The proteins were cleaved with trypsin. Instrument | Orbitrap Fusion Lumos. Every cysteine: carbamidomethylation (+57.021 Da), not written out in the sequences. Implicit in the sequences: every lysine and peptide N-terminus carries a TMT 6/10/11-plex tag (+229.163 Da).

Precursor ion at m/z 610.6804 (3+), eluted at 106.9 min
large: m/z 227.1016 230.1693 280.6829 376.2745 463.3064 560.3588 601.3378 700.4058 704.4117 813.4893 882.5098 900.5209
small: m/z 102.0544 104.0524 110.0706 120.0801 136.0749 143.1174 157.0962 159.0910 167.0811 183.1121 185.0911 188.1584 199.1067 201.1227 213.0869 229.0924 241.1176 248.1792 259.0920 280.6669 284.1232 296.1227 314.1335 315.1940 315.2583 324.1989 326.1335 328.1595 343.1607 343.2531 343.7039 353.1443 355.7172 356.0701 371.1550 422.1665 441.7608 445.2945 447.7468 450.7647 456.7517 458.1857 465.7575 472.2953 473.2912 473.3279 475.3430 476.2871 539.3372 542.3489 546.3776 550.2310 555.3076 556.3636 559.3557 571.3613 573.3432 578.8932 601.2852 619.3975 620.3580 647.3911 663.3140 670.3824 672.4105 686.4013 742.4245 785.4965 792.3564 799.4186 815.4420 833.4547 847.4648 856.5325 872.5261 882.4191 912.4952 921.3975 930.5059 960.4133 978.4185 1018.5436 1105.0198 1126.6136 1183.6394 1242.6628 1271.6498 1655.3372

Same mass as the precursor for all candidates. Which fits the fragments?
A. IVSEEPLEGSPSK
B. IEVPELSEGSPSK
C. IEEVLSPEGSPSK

Best fit: C
The b and y ions that match come to 11 for A, 13 for B and 18 for C.

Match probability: 0.99
Fragment annotation:
mz,ion
102.0544,imm(E)
157.0962,internal SP-28
167.0811,internal SP-18
183.1121,internal LS-18
185.0911,internal SP
199.1067,internal PE-28
201.1227,internal LS
227.1016,internal PE
230.1693,tag ion
259.0920,internal EE
280.6829,y3^2+
284.1232,internal PEG
296.1227,internal SPE-18
314.1335,internal SPE
315.1940,y4-18^2+
315.2583,a1
324.1989,y4^2+
343.2531,b1
343.7039,y5-18^2+
371.1550,internal SPEG
376.2745,y1
445.2945,y2-18
456.7517,y7-18^2+
463.3064,y2
465.7575,y7^2+
472.2953,b2
542.3489,y3-18
560.3588,y3
573.3432,a3
601.3378,b3
647.3911,y4
672.4105,a4
686.4013,y5-18
700.4058,b4
704.4117,y5
785.4965,a5
813.4893,b5
815.4420,y6-18
833.4547,y6
872.5261,a6
882.5098,b6-18
900.5209,b6
912.4952,y7-18
930.5059,y7
1126.6136,b8
1183.6394,b9